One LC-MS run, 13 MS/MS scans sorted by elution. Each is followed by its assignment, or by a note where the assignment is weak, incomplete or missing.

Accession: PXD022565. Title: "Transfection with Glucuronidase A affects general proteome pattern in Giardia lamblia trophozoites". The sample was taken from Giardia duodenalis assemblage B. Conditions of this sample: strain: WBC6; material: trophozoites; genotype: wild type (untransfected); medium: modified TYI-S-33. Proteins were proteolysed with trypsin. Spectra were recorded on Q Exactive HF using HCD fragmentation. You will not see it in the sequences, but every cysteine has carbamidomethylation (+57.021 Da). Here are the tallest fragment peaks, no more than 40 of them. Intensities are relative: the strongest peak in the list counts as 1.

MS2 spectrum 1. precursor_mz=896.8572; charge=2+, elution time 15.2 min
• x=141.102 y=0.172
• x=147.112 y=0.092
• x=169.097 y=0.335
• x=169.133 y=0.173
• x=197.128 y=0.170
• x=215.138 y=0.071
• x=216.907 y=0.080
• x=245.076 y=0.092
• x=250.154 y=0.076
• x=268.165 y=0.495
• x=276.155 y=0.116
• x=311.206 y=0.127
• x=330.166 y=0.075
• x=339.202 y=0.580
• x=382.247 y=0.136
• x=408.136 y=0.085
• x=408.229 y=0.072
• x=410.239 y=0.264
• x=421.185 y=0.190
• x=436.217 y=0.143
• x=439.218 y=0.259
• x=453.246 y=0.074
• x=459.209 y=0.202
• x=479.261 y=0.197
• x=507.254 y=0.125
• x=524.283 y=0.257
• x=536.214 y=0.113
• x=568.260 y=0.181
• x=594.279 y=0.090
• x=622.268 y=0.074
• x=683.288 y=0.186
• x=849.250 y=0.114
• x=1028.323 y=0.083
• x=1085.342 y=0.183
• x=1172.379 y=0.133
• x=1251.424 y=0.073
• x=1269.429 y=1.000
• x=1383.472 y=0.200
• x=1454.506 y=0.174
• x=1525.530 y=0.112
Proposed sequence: APVAANPSGGCCDN[Deamidated]GGCK
ID confidence: 0.99
Precursor error: +1.3 ppm; Explained intensity: 71%; Bonds covered: 11 of 17
Fragment annotation:
  147.112 y1+
  421.185 y4+
  536.214 y5+
  1028.323 y9+
  1085.342 y10+
  1172.379 y11+
  1269.429 y12+
  1383.472 y13+
  1454.506 y14+
  169.097 b2+
  268.165 b3+
  339.202 b4+
  410.239 b5+
  524.283 b6+
  1251.424 y12-H2O+
  250.154 b3-H2O+
  507.254 b6-NH3+
  141.102 a2+
  311.206 a4+
  382.247 a5+
  169.133 int. PV-CO
  197.128 int. PV
  453.246 int. PVAAN

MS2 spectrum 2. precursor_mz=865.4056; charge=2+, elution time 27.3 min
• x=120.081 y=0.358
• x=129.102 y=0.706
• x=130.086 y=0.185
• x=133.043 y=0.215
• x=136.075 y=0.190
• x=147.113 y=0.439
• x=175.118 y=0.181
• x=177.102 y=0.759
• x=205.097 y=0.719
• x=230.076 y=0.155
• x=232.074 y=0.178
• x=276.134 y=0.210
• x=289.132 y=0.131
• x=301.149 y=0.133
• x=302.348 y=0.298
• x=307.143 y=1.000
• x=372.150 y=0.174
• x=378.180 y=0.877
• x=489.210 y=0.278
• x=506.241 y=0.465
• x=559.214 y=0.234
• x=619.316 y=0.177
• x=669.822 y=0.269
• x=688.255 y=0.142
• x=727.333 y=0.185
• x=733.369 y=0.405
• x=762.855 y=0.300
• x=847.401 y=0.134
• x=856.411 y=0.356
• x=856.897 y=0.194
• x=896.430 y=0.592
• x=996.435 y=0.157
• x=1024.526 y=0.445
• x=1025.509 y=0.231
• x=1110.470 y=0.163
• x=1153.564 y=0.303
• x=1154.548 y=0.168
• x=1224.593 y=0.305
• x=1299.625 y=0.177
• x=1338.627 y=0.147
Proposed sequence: GFADNAEKYNIQACK with an M+1 precursor
ID confidence: 0.99
Explained intensity: 85%; Bonds covered: 13 of 14
Fragment annotation:
  147.113 y1+
  307.143 y2+
  378.180 y3+
  506.241 y4+
  619.316 y5+
  733.369 y6+
  896.430 y7+
  1024.526 y8+
  1153.564 y9+
  1224.593 y10+
  1338.627 y11+
  669.822 y11++
  727.333 y12++
  762.855 y13++
  205.097 b2+
  276.134 b3+
  996.435 b9+
  1110.470 b10+
  129.102 y1-H2O+
  130.086 y1-NH3+
  289.132 y2-H2O+
  489.210 y4-NH3+
  559.214 b6-NH3+
  688.255 b7-NH3+
  177.102 a2+
  230.076 int. DN
  232.074 int. AC
  372.150 int. ADNA
  120.081 Imm-F
  133.043 Imm-C(cam)
  136.075 Imm-Y

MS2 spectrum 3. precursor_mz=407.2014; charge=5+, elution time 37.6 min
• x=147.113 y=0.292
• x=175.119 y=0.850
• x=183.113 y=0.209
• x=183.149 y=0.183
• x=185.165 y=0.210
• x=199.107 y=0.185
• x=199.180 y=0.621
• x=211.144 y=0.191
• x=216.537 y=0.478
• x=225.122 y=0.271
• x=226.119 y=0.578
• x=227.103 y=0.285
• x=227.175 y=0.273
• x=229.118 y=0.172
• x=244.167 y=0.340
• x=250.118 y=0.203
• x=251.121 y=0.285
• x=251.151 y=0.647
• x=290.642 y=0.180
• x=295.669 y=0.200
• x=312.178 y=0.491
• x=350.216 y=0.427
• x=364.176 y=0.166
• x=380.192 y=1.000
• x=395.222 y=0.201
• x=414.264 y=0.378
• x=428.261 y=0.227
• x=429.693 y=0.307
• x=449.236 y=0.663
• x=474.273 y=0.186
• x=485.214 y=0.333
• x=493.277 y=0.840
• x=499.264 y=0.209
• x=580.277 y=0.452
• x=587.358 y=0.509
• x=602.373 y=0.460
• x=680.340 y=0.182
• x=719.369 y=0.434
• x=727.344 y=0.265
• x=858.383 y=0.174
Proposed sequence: LHELPEPQVEMFMHHR with an M+2 precursor
ID confidence: 0.99
Explained intensity: 61%; Bonds covered: 11 of 15
Fragment annotation:
  175.119 y1+
  312.178 y2+
  449.236 y3+
  225.122 y3++
  580.277 y4+
  290.642 y4++
  727.344 y5+
  364.176 y5++
  858.383 y6+
  429.693 y6++
  251.151 b2+
  380.192 b3+
  493.277 b4+
  295.669 b5++
  719.369 b6+
  485.214 y7-H2O++
  183.149 int. LP-CO
  199.107 int. PE-CO
  211.144 int. LP
  226.119 int. PQ
  227.103 int. PE
  229.118 int. VE

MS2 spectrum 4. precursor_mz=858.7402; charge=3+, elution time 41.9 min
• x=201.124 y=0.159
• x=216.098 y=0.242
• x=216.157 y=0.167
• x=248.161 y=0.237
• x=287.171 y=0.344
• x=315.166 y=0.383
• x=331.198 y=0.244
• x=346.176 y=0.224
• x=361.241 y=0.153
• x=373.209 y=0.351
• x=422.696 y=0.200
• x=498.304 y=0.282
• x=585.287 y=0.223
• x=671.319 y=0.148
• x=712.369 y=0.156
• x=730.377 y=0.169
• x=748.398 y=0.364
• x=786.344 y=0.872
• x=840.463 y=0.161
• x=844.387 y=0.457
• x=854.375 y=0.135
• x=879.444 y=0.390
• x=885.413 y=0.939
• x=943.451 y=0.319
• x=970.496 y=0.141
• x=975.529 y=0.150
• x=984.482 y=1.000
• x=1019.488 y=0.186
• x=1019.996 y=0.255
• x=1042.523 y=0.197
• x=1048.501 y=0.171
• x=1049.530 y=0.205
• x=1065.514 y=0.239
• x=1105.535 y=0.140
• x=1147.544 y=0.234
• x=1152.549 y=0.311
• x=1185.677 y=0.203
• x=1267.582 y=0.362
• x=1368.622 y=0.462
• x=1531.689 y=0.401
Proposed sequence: unassigned

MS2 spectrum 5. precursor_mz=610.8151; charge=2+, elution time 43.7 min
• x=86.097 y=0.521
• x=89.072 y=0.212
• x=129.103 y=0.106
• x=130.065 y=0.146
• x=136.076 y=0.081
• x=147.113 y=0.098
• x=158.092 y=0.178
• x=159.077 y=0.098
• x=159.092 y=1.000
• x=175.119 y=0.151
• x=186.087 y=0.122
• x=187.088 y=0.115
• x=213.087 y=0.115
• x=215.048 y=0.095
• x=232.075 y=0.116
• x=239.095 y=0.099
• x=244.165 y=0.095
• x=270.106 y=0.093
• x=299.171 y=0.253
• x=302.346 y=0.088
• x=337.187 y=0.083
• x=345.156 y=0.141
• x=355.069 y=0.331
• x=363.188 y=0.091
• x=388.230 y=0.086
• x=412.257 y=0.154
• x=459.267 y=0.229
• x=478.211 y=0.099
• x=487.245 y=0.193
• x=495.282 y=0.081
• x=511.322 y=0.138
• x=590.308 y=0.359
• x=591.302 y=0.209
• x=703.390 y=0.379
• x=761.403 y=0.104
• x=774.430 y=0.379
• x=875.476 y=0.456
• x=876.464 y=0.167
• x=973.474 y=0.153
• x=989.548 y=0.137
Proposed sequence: TGWTALMAAAAR with an M+1 precursor
ID confidence: 0.99
Explained intensity: 51%; Bonds covered: 8 of 11; Source protein: Protein 21.1 (QR46_3519, A0A132NR12); Protein positions: 187-198
Fragment annotation:
  175.119 y1+
  388.230 y4+
  459.267 y5+
  590.308 y6+
  703.390 y7+
  774.430 y8+
  875.476 y9+
  159.077 b2+
  345.156 b3+
  158.092 y1-NH3+
  86.097 Imm-L/I
  159.092 Imm-W

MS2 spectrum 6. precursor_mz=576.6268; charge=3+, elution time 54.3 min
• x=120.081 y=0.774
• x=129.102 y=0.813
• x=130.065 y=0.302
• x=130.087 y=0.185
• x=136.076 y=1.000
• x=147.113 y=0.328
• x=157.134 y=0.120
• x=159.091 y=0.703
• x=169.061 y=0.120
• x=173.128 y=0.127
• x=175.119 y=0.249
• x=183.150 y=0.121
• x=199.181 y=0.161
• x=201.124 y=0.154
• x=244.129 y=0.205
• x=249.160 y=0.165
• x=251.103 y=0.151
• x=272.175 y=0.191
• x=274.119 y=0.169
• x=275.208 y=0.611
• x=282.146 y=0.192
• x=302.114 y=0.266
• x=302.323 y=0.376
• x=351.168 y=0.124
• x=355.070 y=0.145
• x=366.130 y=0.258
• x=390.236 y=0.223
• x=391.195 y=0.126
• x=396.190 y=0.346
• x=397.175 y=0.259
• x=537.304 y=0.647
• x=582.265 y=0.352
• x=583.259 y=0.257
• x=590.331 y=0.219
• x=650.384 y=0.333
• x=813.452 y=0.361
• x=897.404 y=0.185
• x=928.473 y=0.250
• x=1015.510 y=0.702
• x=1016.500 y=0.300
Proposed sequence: QGLDWLSDYIFDKK
ID confidence: 0.99
Precursor error: +1.1 ppm; Explained intensity: 77%; Bonds covered: 8 of 13; Source protein: ADP-ribosylation factor (QR46_4134, A0A132NP56); Protein positions: 170-183
Fragment annotation:
  147.113 y1+
  275.208 y2+
  390.236 y3+
  537.304 y4+
  650.384 y5+
  813.452 y6+
  928.473 y7+
  1015.510 y8+
  129.102 y1-H2O+
  130.087 y1-NH3+
  169.061 b2-NH3+
  282.146 b3-NH3+
  396.190 b4-H2O+
  397.175 b4-NH3+
  582.265 b5-H2O+
  897.404 b8-H2O+
  173.128 int. LS-CO
  201.124 int. LS
  244.129 int. DK
  274.119 int. DW-CO
  302.114 int. DW
  366.130 int. SDY
  391.195 int. FDK
  120.081 Imm-F
  136.076 Imm-Y
  159.091 Imm-W

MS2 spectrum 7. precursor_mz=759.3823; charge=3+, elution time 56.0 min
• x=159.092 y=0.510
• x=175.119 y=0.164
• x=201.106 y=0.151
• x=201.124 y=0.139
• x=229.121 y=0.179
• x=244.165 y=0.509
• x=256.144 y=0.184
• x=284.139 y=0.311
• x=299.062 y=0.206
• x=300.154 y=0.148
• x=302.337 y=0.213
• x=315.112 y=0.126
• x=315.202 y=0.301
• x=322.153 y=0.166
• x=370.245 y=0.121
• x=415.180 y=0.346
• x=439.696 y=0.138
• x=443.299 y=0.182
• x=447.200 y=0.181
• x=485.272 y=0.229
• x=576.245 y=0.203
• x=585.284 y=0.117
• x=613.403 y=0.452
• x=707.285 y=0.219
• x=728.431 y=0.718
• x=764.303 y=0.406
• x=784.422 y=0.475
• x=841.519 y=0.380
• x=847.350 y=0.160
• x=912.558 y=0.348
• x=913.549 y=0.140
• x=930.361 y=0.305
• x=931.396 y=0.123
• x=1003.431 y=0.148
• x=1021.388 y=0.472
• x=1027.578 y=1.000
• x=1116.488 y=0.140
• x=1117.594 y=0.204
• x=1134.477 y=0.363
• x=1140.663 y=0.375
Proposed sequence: MPWYEGPCLIDAIDGLKAPK with an M+2 precursor
ID confidence: 0.99
Explained intensity: 75%; Bonds covered: 13 of 19; Source protein: Elongation factor 1-alpha (QR46_4633, A0A132NMZ1); Protein positions: 209-228
Fragment annotation:
  244.165 y2+
  315.202 y3+
  443.299 y4+
  613.403 y6+
  728.431 y7+
  841.519 y8+
  912.558 y9+
  1027.578 y10+
  1140.663 y11+
  784.422 y15++
  415.180 b3+
  707.285 b5+
  764.303 b6+
  1021.388 b8+
  1134.477 b9+
  201.106 a2+
  256.144 int. PW-CO
  284.139 int. PW
  300.154 int. IDA
  315.112 int. GPC
  370.245 int. GLKA
  447.200 int. PWY
  576.245 int. PWYE
  159.092 Imm-W

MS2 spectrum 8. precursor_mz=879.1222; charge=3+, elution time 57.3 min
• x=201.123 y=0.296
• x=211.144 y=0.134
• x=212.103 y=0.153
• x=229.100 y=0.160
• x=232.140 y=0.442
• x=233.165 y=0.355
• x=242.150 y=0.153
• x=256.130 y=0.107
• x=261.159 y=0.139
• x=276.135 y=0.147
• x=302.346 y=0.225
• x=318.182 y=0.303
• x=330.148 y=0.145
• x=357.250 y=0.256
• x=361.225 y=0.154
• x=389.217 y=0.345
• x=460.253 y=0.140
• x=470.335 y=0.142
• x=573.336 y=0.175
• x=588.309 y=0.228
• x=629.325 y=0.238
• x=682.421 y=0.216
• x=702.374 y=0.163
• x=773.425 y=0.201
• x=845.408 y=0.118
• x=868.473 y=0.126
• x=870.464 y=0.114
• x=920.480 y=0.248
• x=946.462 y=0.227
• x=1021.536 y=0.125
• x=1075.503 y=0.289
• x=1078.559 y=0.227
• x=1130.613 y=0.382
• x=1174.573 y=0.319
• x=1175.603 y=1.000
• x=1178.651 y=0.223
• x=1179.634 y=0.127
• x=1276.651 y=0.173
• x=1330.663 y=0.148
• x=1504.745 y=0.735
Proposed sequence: LFGAIAESNKVPMTPGTFAELLDGR with an M+1 precursor
ID confidence: 0.95
Close rivals: LFGAIAESN[Deamidated]KVPMTPGTFAELLDGR (0.05)
The 1 Da shift has two readings: isotope or deamidation.
Explained intensity: 65%; Bonds covered: 14 of 24
Fragment annotation, taking the likeliest candidate:
  232.140 y2+
  460.253 y4+
  773.425 y7+
  920.480 y8+
  1021.536 y9+
  1078.559 y10+
  1175.603 y11+
  588.309 y11++
  1276.651 y12+
  1504.745 y14+
  261.159 b2+
  318.182 b3+
  389.217 b4+
  573.336 b6+
  702.374 b7+
  1130.613 b11+
  233.165 a2+
  361.225 a4+
  229.100 int. PM
  242.150 int. GAI
  256.130 int. TPG
  276.135 int. FGA
  330.148 int. PMT

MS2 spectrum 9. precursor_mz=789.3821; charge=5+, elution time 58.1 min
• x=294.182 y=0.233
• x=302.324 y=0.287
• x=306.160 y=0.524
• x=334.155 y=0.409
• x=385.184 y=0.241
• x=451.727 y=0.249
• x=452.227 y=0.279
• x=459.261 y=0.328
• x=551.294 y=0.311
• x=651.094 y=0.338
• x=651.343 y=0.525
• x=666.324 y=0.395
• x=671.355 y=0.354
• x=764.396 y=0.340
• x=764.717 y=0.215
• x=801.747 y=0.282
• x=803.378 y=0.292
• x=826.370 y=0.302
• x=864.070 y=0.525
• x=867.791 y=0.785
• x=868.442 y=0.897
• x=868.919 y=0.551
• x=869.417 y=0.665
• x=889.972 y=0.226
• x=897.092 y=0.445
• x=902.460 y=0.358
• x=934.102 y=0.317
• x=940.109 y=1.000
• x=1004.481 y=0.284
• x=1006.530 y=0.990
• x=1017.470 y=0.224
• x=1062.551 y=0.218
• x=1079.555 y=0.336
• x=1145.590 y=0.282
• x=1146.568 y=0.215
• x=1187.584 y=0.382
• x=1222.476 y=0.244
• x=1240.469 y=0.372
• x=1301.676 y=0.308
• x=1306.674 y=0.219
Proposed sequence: SEGSFTDQMEAGVPTIFMPHGLGHLIGLDVHDVGGYR with an M+3 precursor
ID confidence: 0.90
Explained intensity: 39%; Bonds covered: 12 of 36; Source protein: Xaa-Pro dipeptidase (QR46_0321, A0A132NZV2); Protein positions: 306-342
Fragment annotation:
  452.227 y4+
  551.294 y5+
  666.324 y6+
  803.378 y7+
  902.460 y8+
  451.727 y8++
  1017.470 y9+
  1187.584 y11+
  1006.530 y19++
  671.355 y19+++
  1145.590 y21++
  801.747 y22+++
  867.791 y24+++
  1240.469 b12+
  1222.476 b12-H2O+
  459.261 int. PTIF

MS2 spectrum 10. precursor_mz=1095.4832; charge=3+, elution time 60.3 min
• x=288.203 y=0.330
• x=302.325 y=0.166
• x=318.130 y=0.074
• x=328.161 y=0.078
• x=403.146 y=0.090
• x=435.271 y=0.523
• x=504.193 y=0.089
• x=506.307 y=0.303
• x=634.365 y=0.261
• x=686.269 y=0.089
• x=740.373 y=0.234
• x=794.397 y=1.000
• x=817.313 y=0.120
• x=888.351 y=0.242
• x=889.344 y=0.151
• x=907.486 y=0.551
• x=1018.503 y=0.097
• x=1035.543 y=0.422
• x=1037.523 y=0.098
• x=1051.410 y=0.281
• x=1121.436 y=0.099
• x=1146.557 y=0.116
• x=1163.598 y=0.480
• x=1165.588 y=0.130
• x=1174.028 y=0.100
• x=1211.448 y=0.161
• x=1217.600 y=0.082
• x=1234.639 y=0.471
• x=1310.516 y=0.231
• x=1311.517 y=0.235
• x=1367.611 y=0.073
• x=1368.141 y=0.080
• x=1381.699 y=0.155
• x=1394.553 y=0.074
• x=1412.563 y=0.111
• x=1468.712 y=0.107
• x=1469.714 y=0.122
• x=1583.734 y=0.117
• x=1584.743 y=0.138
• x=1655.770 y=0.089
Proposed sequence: MVCHGTMAYCVTTDADSFAQQICQAFIR with an M+3 precursor
ID confidence: 0.99
Explained intensity: 76%; Bonds covered: 16 of 27
Fragment annotation:
  288.203 y2+
  435.271 y3+
  506.307 y4+
  634.365 y5+
  794.397 y6+
  907.486 y7+
  1035.543 y8+
  1163.598 y9+
  1234.639 y10+
  1381.699 y11+
  686.269 b6+
  817.313 b7+
  888.351 b8+
  1051.410 b9+
  1211.448 b10+
  1310.516 b11+
  1018.503 y8-NH3+
  1146.557 y9-NH3+
  1217.600 y10-NH3+
  318.130 int. TTD
  328.161 int. AQQ
  403.146 int. TDAD
  1311.517 b11+ isotope

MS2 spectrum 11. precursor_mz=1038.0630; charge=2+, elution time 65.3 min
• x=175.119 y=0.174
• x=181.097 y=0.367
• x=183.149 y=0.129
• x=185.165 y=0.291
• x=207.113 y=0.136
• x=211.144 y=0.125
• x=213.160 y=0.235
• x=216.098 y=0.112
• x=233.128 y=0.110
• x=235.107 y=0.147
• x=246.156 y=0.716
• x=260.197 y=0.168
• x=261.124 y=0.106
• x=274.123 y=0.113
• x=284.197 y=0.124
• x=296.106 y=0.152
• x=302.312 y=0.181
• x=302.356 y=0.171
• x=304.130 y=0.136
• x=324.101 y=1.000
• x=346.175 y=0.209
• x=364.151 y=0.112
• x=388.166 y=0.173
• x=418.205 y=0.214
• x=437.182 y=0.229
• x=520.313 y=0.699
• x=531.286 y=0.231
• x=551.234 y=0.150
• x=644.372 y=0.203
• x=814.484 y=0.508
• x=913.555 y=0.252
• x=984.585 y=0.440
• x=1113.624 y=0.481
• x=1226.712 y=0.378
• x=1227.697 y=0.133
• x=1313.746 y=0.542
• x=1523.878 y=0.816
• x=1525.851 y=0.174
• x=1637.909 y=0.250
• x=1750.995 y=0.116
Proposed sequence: YCINPLSLEAVGLIIGDAR with an M+1 precursor
ID confidence: 0.90
Explained intensity: 68%; Bonds covered: 14 of 18
Fragment annotation:
  175.119 y1+
  246.156 y2+
  418.205 y4+
  531.286 y5+
  644.372 y6+
  814.484 y8+
  913.555 y9+
  984.585 y10+
  1113.624 y11+
  1226.712 y12+
  1313.746 y13+
  1523.878 y15+
  1637.909 y16+
  1750.995 y17+
  324.101 b2+
  437.182 b3+
  551.234 b4+
  296.106 a2+
  183.149 int. PL-CO
  211.144 int. PL
  274.123 int. CI
  284.197 int. GLI
  388.166 int. CIN

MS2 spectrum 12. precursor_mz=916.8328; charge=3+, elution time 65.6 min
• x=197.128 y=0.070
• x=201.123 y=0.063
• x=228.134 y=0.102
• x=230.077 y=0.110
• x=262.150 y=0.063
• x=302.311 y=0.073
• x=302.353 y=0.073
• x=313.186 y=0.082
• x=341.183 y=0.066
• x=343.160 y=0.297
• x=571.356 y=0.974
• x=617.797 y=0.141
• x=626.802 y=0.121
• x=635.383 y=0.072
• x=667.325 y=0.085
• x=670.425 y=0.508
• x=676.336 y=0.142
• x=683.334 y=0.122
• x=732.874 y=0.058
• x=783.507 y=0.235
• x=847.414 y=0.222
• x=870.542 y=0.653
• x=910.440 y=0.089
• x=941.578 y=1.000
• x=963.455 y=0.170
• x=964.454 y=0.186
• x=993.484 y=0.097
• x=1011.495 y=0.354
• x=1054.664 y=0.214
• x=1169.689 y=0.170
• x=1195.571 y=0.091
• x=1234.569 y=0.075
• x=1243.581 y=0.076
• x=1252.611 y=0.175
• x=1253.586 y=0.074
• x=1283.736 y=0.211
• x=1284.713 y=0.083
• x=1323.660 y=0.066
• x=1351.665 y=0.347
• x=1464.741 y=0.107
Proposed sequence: LATLVHCDTPSGVLNDIASLVPVLSR with an M+1 precursor
ID confidence: 0.99
Explained intensity: 86%; Bonds covered: 15 of 25
Fragment annotation:
  262.150 y2+
  571.356 y5+
  670.425 y6+
  783.507 y7+
  870.542 y8+
  941.578 y9+
  1054.664 y10+
  1169.689 y11+
  1283.736 y12+
  635.383 b6+
  910.440 b8+
  1011.495 b9+
  1195.571 b11+
  1252.611 b12+
  626.802 b12++
  1351.665 b13+
  676.336 b13++
  1464.741 b14+
  732.874 b14++
  847.414 b16++
  993.484 b9-H2O+
  617.797 b12-H2O++
  667.325 b13-H2O++
  197.128 int. VP
  201.123 int. SL
  228.134 int. LN
  230.077 int. ND
  341.183 int. PSGV
  343.160 int. LND

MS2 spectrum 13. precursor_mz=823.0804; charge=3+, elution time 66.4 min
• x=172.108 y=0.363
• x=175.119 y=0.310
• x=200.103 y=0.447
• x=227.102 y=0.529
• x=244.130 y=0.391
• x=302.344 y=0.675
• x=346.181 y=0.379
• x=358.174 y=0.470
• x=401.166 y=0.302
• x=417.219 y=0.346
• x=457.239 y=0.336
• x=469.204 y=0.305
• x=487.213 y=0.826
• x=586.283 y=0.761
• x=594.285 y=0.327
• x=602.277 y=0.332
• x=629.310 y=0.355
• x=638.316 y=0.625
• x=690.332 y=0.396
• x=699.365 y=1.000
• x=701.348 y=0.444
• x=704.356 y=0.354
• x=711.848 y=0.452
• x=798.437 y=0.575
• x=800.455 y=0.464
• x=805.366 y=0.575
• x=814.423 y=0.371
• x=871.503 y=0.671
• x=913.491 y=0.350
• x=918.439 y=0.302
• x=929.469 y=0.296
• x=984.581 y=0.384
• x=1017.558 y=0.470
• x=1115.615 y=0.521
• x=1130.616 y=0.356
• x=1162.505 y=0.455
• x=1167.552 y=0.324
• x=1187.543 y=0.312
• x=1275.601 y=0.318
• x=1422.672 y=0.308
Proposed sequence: QAAETAKEFLDAFMVLVNDKEP with an M+1 precursor
ID confidence: 0.90
Explained intensity: 42%; Bonds covered: 7 of 21
Fragment annotation:
  602.277 y5+
  701.348 y6+
  814.423 y7+
  913.491 y8+
  200.103 b2+
  1275.601 b12+
  638.316 b12++
  1422.672 b13+
  711.848 b13++
  227.102 y2-H2O+
  1187.543 b11-NH3+
  594.285 b11-NH3++
  629.310 b12-H2O++
  1167.552 b21-NH3++
  172.108 a2+
  358.174 int. NDK
  457.239 int. VNDK
  487.213 int. NDKE